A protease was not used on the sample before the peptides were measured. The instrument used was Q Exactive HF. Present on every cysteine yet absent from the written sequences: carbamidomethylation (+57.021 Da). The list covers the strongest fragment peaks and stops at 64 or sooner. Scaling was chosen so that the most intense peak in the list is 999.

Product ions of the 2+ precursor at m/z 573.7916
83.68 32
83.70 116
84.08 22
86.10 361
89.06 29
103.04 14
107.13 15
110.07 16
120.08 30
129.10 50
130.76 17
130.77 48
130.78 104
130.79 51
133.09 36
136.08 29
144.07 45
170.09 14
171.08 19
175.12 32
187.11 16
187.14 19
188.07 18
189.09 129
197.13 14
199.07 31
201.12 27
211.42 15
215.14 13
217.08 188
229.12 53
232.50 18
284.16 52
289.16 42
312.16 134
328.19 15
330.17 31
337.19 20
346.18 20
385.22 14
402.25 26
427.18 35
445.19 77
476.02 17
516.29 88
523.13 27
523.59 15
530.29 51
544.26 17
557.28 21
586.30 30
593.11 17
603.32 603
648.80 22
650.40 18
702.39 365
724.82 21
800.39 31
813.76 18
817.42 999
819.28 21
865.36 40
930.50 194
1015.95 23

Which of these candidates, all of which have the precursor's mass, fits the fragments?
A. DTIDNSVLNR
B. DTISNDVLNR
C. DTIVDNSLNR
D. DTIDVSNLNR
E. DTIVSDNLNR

Option D.

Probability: 99%
Ions assigned: 86.10 immonium L/I; 175.12 y1; 187.11 VS internal; 187.14 TI-CO internal; 189.09 a2; 197.13 TI-H2O internal; 199.07 b2-H2O; 201.12 ID-CO internal; 215.14 TI internal; 217.08 b2; 229.12 ID internal; 289.16 y2; 312.16 b3-H2O; 328.19 IDV internal; 330.17 b3; 385.22 y3-NH3; 402.25 y3; 427.18 b4-H2O; 445.19 b4; 516.29 y4; 544.26 b5; 586.30 y5-NH3; 603.32 y5; 702.39 y6; 800.39 y7-NH3; 817.42 y7; 930.50 y8